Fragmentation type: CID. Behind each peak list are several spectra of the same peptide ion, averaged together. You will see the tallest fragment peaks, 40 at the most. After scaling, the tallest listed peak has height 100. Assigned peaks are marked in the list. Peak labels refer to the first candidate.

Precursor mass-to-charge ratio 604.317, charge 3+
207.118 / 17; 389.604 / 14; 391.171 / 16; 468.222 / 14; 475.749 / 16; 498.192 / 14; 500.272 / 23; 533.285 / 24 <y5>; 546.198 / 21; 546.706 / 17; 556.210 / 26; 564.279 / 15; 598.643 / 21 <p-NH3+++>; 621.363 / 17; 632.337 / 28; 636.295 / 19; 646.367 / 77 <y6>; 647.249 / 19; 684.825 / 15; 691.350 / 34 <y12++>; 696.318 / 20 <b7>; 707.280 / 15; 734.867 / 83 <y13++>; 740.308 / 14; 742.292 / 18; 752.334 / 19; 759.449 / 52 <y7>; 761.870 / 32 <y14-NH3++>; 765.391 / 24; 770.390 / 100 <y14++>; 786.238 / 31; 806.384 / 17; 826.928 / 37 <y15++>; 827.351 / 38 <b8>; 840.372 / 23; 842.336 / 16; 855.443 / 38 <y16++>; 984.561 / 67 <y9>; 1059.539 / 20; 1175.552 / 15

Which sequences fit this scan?
TGLASEHMPQILAEVSK (prob. 0.99)

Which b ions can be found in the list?
b7 and b8.

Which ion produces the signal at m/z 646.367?
Identity of m/z 646.367: y6 - the last 6 residues (LAEVSK), charge 1+.